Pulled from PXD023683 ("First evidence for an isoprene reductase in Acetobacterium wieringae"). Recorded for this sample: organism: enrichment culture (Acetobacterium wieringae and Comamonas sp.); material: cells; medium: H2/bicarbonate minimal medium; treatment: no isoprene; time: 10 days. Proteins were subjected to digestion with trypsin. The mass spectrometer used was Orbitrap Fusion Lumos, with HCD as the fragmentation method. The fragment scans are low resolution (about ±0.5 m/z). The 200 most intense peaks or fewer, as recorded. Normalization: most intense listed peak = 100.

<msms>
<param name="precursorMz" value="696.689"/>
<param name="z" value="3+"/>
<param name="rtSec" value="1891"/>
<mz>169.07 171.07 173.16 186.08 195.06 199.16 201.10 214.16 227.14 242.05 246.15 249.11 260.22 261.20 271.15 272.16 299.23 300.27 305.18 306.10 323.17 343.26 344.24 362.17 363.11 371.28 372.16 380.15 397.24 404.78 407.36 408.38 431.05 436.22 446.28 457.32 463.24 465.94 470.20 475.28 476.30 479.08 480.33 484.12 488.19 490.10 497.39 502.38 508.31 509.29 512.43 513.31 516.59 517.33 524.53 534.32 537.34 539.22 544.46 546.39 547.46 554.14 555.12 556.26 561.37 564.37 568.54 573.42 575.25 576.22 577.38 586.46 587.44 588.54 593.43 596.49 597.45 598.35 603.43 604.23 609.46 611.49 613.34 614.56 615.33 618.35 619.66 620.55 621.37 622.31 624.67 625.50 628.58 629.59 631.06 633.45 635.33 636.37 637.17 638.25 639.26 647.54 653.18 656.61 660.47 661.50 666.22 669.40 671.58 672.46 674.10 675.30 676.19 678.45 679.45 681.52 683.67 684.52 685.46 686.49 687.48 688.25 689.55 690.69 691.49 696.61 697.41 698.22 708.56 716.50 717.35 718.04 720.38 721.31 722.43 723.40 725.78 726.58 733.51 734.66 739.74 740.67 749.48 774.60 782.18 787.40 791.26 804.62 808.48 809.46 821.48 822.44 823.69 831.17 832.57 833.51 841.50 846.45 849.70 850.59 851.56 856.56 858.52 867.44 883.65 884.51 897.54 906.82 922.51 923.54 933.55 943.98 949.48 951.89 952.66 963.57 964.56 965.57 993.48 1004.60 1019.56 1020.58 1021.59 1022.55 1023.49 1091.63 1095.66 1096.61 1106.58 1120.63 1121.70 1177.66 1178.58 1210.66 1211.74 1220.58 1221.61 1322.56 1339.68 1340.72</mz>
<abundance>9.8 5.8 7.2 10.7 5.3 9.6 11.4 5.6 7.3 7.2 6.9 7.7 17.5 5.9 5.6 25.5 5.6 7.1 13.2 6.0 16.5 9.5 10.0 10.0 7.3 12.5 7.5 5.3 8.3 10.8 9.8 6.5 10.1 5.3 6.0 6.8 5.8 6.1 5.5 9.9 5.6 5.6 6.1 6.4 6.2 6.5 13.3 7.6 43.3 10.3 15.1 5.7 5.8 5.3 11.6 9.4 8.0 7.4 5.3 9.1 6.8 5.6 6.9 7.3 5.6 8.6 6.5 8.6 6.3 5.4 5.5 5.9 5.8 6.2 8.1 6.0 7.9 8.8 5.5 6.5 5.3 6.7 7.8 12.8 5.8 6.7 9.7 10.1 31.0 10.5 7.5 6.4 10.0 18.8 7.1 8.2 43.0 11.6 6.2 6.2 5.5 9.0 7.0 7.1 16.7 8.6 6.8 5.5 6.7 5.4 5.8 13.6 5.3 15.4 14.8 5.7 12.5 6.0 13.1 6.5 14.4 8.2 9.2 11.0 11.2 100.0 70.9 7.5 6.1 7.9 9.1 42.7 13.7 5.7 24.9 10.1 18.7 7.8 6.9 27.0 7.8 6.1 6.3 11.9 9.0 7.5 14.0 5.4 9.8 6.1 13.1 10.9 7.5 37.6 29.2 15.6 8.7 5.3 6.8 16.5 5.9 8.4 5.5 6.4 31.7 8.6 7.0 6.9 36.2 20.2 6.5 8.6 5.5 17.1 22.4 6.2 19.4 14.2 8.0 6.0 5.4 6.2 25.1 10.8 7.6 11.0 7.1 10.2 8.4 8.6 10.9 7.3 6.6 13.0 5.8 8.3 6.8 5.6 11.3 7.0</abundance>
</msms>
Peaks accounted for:
- 260.22: y2
- 407.36: y3
- 508.31: y4
- 722.43: y6
- 850.59: y7
- 964.56: y8
- 1095.66: y9
- 1210.66: y10
- 1339.68: y11
- 883.65: y15++
- 951.89: y16++
- 635.33: y16+++
- 186.08: b2
- 323.17: b3
- 380.15: b4
- 749.48: b7
- 993.48: b9
- 497.39: b9++
- 841.50: b15++
- 169.07: b2-NH3
- 305.18: b3-H2O
- 621.37: y5 or b6
- 734.66: y12++ or b13++
- 791.26: y13++ or b14++
- 832.57: b15-H2O++ or y7-H2O
- 509.29: y4 13C
- 723.40: y6 13C
- 851.56: y7 13C
- 965.57: y8 13C
- 1211.74: y10 13C
- 1340.72: y11 13C
Putative IDs:
1. GQHGQIKEDMNQTITFLK, 99%
Calculated mass: 2087.0470 Da; Bonds covered: 12 of 17; Observed mass: 2087.045 Da; Residues the ladder does not order: G1-Q2, Q5-K7, T13-I14, L17-K18